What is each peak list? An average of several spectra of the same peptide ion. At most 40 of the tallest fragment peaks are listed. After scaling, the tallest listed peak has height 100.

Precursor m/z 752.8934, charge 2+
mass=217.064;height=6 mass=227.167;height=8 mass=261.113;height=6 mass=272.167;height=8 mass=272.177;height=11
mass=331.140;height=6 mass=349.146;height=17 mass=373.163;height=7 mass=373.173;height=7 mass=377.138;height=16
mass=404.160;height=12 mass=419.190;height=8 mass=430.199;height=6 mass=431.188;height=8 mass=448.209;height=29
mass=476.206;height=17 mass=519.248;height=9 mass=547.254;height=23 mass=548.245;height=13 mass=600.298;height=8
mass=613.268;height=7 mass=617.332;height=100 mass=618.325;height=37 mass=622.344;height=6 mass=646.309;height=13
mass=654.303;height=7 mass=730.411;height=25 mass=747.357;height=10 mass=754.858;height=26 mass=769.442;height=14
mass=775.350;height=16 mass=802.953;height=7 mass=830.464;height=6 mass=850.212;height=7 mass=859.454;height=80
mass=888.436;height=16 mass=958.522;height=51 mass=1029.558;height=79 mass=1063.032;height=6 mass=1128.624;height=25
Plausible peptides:
* GN[Deamidated]GFVAVEIPFTPR, confident
Calculated monoisotopic mass: 1503.7722 Da
Bonds covered: 7 of 13
Peak annotations:
ion	m/z
y2+	272.17
a4+	349.15
b4+	377.14
internal N[Deamidated]GFV	419.19
a5+	448.21
b5+	476.21
y5+	617.33
y5+ iso1	618.33
b7+	646.31
y6+	730.41
a8+	747.36
b8+	775.35
y7+	859.45
b9+	888.44
y8+	958.52
y9+	1029.56
y10+	1128.62

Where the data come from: Biological source: Zea mays. Acquired with CID fragmentation.